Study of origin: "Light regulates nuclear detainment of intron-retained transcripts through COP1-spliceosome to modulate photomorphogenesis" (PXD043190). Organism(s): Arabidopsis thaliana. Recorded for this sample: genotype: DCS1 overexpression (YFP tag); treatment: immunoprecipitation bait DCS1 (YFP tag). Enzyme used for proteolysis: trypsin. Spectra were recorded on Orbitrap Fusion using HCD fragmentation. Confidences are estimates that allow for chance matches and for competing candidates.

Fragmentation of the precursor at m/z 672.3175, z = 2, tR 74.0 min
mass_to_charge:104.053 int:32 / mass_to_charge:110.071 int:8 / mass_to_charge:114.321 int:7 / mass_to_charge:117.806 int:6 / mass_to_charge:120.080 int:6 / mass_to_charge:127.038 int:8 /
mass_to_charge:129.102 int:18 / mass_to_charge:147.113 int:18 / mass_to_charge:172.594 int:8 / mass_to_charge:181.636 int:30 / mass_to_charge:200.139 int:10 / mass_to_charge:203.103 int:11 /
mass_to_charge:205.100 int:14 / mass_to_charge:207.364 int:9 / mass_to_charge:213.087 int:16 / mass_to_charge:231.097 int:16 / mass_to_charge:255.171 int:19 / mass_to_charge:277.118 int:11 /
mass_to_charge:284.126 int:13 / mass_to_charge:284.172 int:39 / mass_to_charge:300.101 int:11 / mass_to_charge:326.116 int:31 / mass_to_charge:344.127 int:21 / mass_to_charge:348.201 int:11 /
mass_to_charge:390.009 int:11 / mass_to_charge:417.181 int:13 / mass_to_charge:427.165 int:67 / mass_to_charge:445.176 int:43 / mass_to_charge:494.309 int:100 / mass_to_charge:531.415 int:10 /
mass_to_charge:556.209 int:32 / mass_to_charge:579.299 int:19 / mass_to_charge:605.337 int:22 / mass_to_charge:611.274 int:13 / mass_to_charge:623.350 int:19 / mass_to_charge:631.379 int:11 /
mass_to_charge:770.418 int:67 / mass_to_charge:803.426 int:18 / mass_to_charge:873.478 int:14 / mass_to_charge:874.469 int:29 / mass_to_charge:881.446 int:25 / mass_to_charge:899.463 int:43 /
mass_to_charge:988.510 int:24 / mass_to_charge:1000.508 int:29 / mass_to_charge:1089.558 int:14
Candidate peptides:
1. (pyro)-QTMTEFEPLHK | 99%
Modified residues: cyclisation to pyroglutamate on the N-terminus
Elemental formula: C60H90N14O19S
Calculated mass: 1342.6227 Da
Share of listed intensity explained: 70%
Bond coverage: 8 of 10
Observed mass: 1342.620 Da
Order not fixed by the main ion series: Q1-T2, P8-L9
Matched peaks:
m/z 147.113: y1
m/z 284.172: y2
m/z 494.309: y4
m/z 623.350: y5
m/z 770.418: y6
m/z 899.463: y7
m/z 1000.508: y8
m/z 213.087: b2
m/z 344.127: b3
m/z 445.176: b4
m/z 129.102: y1-H2O
m/z 605.337: y5-H2O
m/z 881.446: y7-H2O
m/z 326.116: b3-H2O
m/z 427.165: b4-H2O
m/z 556.209: b5-H2O
m/z 417.181: a4
m/z 203.103: internal TE-CO
m/z 231.097: internal TE
m/z 277.118: internal EF
m/z 348.201: internal PLH
m/z 104.053: immonium M
m/z 110.071: immonium H
m/z 120.080: immonium F